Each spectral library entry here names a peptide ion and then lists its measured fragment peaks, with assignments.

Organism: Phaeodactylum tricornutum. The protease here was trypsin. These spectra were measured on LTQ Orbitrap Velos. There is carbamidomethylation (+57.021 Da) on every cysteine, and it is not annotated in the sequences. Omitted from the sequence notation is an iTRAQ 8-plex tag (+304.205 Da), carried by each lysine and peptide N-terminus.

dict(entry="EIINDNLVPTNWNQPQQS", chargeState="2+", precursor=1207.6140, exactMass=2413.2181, peaks=[(141.0920, 73), (159.0920, 88, "imm W"), (163.0280, 58), (172.8990, 64), (181.0980, 72), (181.4520, 57), (198.1230, 162, "int. QP-28"), (216.0980, 193, "y2-18"), (217.0820, 126, "y2-17"), (221.1940, 59), (221.3440, 67), (226.1190, 648, "int. QP"), (234.1090, 151, "y2"), (243.1410, 77), (261.1070, 76), (277.8160, 56), (295.1400, 93, "int. PTN-18"), (296.9970, 72), (301.1310, 113), (313.1500, 207, "int. PTN"), (328.1070, 94), (340.8700, 59), (344.1570, 83, "y3-18"), (354.1770, 210, "int. QPQ"), (425.1680, 76), (433.2550, 56), (434.2530, 1000, "b1"), (437.5610, 65), (442.1920, 142, "y4-17"), (459.2180, 276, "y4"), (471.2330, 125), (474.3060, 56), (494.2680, 62), (499.2290, 112, "int. PTNW"), (517.2520, 57), (519.3430, 120, "a2"), (547.3360, 688, "b2"), (568.2670, 63), (569.2850, 72), (596.2470, 117), (660.4190, 382, "b3"), (724.3110, 96), (741.3390, 93), (774.4620, 200, "b4"), (889.4890, 516, "b5"), (975.5400, 92, "a6"), (986.5090, 92, "b6-17"), (1003.5340, 847, "b6"), (1088.6130, 247, "a7"), (1099.5640, 92), (1116.6200, 584, "b7"), (1117.6080, 138), (1215.6740, 346, "b8"), (1550.4950, 70), (1887.5820, 83)])
Match confidence: 99%

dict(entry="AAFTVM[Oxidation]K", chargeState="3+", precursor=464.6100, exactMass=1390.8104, peaks=[(110.0710, 50), (143.1000, 26), (145.1070, 28), (153.1080, 27), (157.0980, 23), (158.0810, 35), (159.1030, 30), (160.0870, 19), (161.1110, 30), (162.0950, 25), (163.1100, 15), (166.0860, 17), (173.1290, 62, "int. TV-28"), (175.1190, 21), (183.1100, 15), (201.1230, 34, "int. TV"), (201.1840, 26), (219.1940, 70), (221.1940, 40), (223.2010, 17), (247.1110, 18, "int. VM[Oxidation]"), (258.6720, 14), (267.1820, 16), (267.6810, 85, "y2-64^2"), (268.1790, 22), (297.6830, 32), (299.6790, 226, "y2^2"), (302.1520, 16), (305.2100, 77, "whole tag"), (317.2140, 24, "y3-64^2"), (325.2030, 37), (332.2010, 20), (334.2040, 20), (338.6950, 15), (339.1980, 316), (348.2040, 151), (349.2140, 182, "y3^2"), (374.2310, 32), (374.7350, 420), (376.2460, 103, "b1"), (388.7330, 267), (391.2240, 20, "y4-17^2"), (392.9330, 77), (397.7370, 20), (399.7370, 58, "y4^2"), (426.2640, 23), (434.2520, 26), (435.5740, 47), (436.6040, 22), (437.2730, 158), (440.2780, 19), (442.2750, 19), (442.6060, 50), (443.2760, 289, "p-64^3"), (447.2860, 267, "b2"), (450.3090, 35), (451.3160, 526, "y1"), (457.9340, 75), (458.2720, 90), (458.6060, 567, "p-18^3"), (461.3040, 23), (462.2520, 38), (471.2540, 24), (473.2710, 34, "y5^2"), (522.3480, 28), (534.3520, 240, "y2-64"), (535.2980, 23), (540.3710, 39), (541.3260, 17), (543.2900, 15), (544.3070, 18), (547.3360, 23), (566.3590, 48, "a3"), (580.3180, 14), (581.3200, 87, "y2-17"), (585.8280, 69), (587.3220, 24), (588.3910, 21), (588.8960, 243), (593.3420, 19), (594.3530, 359, "b3"), (597.3470, 70), (598.3500, 1000, "y2"), (617.3610, 14), (621.3720, 54), (633.4230, 46, "y3-64"), (651.3690, 55), (652.3870, 23), (667.3990, 29), (676.1190, 15), (677.3890, 343, "b4-18"), (680.3860, 31, "y3-17"), (695.4000, 456, "b4"), (697.4180, 159, "y3"), (751.4650, 17), (756.4740, 14), (776.4590, 67, "b5-18"), (792.4590, 17), (794.4710, 133, "b5"), (798.4690, 40, "y4")])
Match confidence: 99%